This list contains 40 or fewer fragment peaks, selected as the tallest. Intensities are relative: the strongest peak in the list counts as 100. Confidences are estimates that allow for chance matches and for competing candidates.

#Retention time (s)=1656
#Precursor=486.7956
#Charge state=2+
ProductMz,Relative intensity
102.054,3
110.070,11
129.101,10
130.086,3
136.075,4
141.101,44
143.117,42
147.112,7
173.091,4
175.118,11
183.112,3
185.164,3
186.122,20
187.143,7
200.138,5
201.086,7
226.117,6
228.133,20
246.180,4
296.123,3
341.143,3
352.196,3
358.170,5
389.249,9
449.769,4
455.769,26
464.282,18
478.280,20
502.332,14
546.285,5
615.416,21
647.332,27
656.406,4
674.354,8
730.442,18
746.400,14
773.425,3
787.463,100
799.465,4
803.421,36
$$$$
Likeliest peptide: (cam)-KGDIITIR
Certainty: leaning, 75%
Could also be: K(cam)GDIITIR (doubtful, 10%)
The site of the modification is ambiguous.
Measured neutral mass: 971.577 Da
Matched peaks (top candidate):
* 175.118 = y1
* 186.122 = b1
* 226.117 = b2-NH3
* 341.143 = b3-NH3
* 358.170 = b3
* 389.249 = y3
* 478.280 = precursor-NH3^2
* 502.332 = y4
* 615.416 = y5
* 730.442 = y6
* 787.463 = y7

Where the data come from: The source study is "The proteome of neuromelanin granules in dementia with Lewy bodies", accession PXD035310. The sample analysed here came from Homo sapiens. Protease: trypsin. The instrument was Orbitrap Fusion Lumos, and the fragmentation method was HCD.